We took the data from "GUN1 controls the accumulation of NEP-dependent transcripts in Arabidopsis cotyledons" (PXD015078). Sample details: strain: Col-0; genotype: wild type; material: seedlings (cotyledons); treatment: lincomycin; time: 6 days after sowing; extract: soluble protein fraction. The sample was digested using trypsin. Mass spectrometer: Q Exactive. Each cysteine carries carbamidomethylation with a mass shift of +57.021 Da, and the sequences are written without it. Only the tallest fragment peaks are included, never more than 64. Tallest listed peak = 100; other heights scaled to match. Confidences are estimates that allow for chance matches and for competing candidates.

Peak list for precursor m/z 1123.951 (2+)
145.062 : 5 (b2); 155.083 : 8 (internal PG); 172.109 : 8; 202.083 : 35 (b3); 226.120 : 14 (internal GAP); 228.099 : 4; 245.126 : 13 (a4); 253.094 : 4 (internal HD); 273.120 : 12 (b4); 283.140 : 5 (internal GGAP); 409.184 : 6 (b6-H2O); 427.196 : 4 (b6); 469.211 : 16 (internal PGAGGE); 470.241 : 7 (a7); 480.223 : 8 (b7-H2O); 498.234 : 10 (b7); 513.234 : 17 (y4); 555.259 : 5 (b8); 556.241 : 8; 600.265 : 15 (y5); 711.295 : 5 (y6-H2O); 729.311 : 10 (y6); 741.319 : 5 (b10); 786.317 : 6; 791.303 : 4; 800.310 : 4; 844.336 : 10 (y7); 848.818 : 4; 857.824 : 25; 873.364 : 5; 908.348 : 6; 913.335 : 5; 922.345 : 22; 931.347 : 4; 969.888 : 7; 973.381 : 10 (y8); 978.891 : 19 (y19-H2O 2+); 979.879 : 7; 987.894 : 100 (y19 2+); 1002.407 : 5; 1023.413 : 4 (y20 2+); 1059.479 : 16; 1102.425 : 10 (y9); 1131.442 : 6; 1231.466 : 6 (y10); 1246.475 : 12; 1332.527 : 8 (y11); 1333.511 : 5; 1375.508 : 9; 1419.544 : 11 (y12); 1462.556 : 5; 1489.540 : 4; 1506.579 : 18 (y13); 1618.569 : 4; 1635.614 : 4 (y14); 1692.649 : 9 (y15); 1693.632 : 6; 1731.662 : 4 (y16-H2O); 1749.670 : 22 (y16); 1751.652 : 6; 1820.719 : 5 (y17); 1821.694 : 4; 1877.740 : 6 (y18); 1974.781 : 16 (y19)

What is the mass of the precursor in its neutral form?
2245.887 Da, where the mass equals 2 times (m/z − 1.00728).

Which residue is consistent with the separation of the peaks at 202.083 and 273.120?
Observed difference: 71.037. Matching residue: alanine (A). Residue mass: 71.037.

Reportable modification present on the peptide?
None.

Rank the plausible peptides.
{"SGGAPGAGGESSTEEEDESHDEL": "secure"}

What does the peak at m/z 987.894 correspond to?
The signal at m/z 987.894 corresponds to y19 2+, namely the last 19 residues (PGAGGESSTEEEDESHDEL), charge 2+.

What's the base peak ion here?
The peak at m/z 987.894 is assigned to y19 2+, which represents the last 19 residues (PGAGGESSTEEEDESHDEL), charge 2+.